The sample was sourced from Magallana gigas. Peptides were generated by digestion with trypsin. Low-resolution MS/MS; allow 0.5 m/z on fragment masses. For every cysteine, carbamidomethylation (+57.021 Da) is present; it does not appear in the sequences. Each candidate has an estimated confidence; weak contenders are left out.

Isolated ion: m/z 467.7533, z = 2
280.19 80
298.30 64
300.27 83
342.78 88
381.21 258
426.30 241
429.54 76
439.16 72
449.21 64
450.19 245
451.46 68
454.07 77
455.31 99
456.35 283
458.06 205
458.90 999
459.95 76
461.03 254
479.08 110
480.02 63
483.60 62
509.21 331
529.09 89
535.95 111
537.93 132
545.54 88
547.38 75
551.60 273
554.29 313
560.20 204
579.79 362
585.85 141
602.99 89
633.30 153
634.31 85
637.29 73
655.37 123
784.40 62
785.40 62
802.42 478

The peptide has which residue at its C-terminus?
Asparagine, written N.

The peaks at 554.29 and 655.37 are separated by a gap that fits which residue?
Subtraction gives 101.08, which matches the residue mass of threonine (T) (101.05).

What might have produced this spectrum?
ALLQQTFN [99%]

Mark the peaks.
381.21,y(3)
509.21,y(4)
298.30,b(3)
426.30,b(4)
554.29,b(5)
655.37,b(6)
802.42,b(7)
784.40,b(7)-H2O
785.40,b(7)-NH3
458.90,precursor-H2O++

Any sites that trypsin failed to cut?
No, none.

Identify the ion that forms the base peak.
m/z 458.90 is precursor-H2O++: the whole peptide after loss of water.

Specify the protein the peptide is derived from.
Transketolase-like pyrimidine-binding domain-containing protein (A0A8W8IA51), residues 908 to 915; the same sequence is also encoded elsewhere (other genes: 1).

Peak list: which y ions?
y3 and y4.